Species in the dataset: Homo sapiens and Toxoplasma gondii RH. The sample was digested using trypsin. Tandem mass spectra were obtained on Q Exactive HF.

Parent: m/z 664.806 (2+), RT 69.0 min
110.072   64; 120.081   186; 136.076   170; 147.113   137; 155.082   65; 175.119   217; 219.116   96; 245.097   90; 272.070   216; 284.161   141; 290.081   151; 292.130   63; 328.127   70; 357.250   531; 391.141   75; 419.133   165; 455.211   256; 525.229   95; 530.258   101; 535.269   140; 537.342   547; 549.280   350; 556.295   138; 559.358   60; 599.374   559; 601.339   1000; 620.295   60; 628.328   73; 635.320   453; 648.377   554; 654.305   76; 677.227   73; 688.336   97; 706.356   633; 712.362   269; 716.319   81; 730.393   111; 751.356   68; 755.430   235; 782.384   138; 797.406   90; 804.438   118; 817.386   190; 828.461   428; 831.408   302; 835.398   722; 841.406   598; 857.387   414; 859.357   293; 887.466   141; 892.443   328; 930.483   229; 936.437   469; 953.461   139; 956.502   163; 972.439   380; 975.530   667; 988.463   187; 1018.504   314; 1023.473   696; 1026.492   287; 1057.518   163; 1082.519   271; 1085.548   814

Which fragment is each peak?
147.113 is y1 +K, 357.250 is y3 +PL, 601.339 is y5 +PM[+15.9949], 290.081 is b2 +EC[+57.0215], 537.342 is y5-CH4SO, 828.461 is y7-CH4SO, 975.530 is y8-CH4SO, 272.070 is b2-H2O, 120.081 is imm F, 136.076 is imm Y

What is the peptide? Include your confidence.
- EC[+57.0215]FYQPM[+15.9949]PLK - 0.99

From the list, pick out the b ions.
b2.

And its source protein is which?
Transmembrane emp24 domain-containing protein 5 (TMED5, Q9Y3A6, Homo sapiens), residues 46 to 55.

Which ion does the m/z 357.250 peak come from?
It is y3 at m/z 357.250: the last 3 residues (PLK), charge 1+.